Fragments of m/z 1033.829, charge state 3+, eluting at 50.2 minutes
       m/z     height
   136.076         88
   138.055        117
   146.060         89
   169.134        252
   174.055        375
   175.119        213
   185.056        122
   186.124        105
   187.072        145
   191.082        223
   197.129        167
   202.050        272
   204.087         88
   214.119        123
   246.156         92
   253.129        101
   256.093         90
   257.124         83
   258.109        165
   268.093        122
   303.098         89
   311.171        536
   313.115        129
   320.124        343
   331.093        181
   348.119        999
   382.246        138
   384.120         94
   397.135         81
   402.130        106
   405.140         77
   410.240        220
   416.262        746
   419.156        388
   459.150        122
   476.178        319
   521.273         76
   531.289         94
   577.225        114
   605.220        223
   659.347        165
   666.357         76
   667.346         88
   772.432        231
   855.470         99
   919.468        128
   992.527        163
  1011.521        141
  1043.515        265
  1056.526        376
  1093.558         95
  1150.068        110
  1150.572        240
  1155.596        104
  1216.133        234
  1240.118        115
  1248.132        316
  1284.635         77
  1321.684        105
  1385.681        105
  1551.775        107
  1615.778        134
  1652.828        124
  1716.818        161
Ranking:
  W[+31.9898]EAGEPVNVGAQLTTETEVHM[+15.9949]LQDGIAR - fairly confident
Calculated monoisotopic mass: 3098.4615 Da
Explained intensity: 75%
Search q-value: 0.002
Protein match: Ribosomal oxygenase 1 (RIOX1, Q9H6W3)
Location: 530-557
Interpreted peaks: 348.119 b2 | 416.262 y4 | 311.171 internal PVN | 419.156 b3 | 1056.526 y9 | 320.124 a2 | 476.178 b4 | 1248.132 y23^2+ | 1043.515 y19^2+ | 169.134 internal PV-CO | 1150.572 y21^2+ isotope | 1216.133 y23-CH4SO^2+ | 772.432 y7 | 605.220 b5 | 191.082 a1 | 410.240 internal PVNV | 175.119 y1 | 197.129 internal PV | 659.347 y6 | 258.109 internal EAG | 992.527 y9-CH4SO | 1716.818 y15 | 187.072 internal GE | 1011.521 y19-CH4SO^2+ | 1615.778 y14 | 919.468 y8 | 1652.828 y15-CH4SO | 214.119 internal VN | 577.225 a5 | 1150.068 y21^2+ | 1551.775 y14-CH4SO | 1321.684 y12-CH4SO | 186.124 internal VN-CO | 1385.681 y12 | 1155.596 y10 | 855.470 y8-CH4SO | 531.289 y5 | 246.156 y2 | 257.124 internal GAQ | 1284.635 y11

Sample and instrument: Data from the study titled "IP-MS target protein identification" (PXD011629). Recorded for this sample: material: SDS-PAGE gel band of immunoprecipitate; treatment: immunoprecipitation with monoclonal antibody; extract: antibody pull-down, in-gel digest. Cleaved with trypsin. Fragmentation used: HCD.